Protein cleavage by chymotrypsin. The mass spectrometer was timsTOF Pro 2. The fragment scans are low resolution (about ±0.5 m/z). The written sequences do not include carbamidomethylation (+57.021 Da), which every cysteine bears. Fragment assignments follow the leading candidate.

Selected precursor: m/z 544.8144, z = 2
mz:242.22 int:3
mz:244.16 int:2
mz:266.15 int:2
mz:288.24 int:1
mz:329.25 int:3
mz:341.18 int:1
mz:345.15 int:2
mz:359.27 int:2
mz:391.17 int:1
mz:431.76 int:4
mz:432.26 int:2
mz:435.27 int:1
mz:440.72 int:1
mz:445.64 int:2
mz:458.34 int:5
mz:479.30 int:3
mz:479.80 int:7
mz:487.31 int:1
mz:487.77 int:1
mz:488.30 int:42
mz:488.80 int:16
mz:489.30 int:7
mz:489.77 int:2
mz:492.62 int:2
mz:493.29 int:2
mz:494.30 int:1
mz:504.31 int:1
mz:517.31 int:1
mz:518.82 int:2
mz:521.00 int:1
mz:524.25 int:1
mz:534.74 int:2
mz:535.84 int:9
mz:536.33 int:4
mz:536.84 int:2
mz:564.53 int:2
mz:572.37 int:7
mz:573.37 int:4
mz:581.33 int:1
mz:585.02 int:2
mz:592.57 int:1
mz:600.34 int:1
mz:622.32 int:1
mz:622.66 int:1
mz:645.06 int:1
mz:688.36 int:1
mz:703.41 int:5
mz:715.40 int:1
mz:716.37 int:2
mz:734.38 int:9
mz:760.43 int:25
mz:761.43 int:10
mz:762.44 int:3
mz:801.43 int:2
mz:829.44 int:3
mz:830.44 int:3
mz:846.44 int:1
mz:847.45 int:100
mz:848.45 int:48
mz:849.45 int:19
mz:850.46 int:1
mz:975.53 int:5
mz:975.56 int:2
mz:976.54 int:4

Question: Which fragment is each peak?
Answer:
ion	m/z
y(3) +ARL	359.27
y(4) +V	458.34
y(5) +N	572.37
y(6) +M	703.41
y(7) +G	760.43
y(8) +S	847.45
y(9) +K	975.53
y(9)^2	488.30
b(2) +IK	242.22
b(3) +S	329.25
b(8)	801.43
y(8)-H2O	829.44
p-H2O^2	535.84
y(7) isotope	761.43
y(8) isotope	848.45

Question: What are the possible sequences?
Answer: IKSGMNVARL (high)